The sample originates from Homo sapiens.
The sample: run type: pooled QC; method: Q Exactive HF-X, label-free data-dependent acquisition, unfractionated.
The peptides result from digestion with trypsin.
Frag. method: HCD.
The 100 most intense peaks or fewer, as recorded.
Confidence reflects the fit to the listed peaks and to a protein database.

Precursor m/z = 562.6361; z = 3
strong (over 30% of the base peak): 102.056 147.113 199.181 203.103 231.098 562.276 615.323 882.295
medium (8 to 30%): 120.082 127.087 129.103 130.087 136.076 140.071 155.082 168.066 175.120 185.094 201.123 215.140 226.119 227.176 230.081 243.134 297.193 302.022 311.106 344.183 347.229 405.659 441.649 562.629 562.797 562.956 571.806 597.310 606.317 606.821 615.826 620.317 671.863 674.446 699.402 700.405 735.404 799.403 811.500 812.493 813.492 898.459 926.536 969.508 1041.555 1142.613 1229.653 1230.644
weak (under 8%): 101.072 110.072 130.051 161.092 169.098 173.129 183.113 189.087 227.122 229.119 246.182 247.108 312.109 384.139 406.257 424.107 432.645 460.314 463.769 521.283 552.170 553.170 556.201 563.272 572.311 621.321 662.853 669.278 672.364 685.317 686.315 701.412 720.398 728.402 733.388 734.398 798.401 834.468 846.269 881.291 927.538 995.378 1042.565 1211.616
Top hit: TEIISTDN(deam)HTLLTVK, 0.99
Mods: deamidation on N8; Formula: C73H124N18O27; Theoretical neutral mass: 1684.8883 Da; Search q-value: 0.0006; Protein match: Titin (TTN, Q8WZ42); Position in protein: 26763-26777; Protein's organism: Homo sapiens; Observed mass: 1684.886 Da; Stretches of unproven order: T1-E2, T10-L11
Annotation:
102.056  immonium E
110.072  immonium H
129.103  y1-18
130.087  y1-17
147.113  y1
203.103  a2
231.098  b2
246.182  y2
344.183  b3
347.229  y3
406.257  y7^2
460.314  y4
463.769  y8^2
521.283  y9^2
571.806  y10^2
572.311  y10^2 iso1
606.317  y11-18^2
606.821  y11-18^2 iso1
615.323  y11^2
615.826  y11^2 iso1
662.853  y12-18^2
671.863  y12^2
672.364  y12^2 iso1
674.446  y6
728.402  y13^2
811.500  y7
926.536  y8
927.538  y8 iso1
1041.555  y9
1042.565  y9 iso1
1142.613  y10
1211.616  y11-18
1229.653  y11